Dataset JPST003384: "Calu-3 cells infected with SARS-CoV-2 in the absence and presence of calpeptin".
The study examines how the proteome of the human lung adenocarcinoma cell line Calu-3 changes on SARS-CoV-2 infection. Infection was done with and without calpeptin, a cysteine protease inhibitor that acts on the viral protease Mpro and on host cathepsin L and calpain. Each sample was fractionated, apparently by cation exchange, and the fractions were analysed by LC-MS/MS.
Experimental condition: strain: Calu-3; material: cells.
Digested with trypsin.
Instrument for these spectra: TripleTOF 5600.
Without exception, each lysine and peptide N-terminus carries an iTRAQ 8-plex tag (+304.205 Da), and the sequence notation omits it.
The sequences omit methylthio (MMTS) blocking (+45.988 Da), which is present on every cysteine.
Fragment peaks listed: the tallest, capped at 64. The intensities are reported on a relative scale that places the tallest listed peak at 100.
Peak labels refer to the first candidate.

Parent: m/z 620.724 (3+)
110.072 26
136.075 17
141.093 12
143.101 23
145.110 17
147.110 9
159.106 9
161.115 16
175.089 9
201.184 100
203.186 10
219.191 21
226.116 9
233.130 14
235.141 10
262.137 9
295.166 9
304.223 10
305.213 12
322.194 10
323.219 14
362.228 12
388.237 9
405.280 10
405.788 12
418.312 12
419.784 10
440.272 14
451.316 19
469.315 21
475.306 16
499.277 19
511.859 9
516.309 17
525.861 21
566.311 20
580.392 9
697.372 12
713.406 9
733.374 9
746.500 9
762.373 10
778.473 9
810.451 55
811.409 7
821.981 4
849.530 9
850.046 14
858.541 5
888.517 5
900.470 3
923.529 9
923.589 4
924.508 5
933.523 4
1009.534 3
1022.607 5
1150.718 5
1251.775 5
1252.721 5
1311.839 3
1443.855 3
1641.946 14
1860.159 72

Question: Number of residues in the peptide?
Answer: Residue count: 10.

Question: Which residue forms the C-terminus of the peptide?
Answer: L/I (leucine or isoleucine).

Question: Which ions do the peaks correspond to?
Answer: 136.075 imm Y, 295.166 y2, 305.213 intact tag, 419.784 b2++, 469.315 b3++, 525.861 b4++, 713.406 y5, 810.451 y6, 923.529 y7, 1022.607 y8, 1860.159 precursor

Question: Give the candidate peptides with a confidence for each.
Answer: TKVIPYVRYL
Chance of being right: 99%

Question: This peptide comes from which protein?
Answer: Alpha-S2-casein (CSN1S2, P02663, Bos taurus), residues 213 to 222.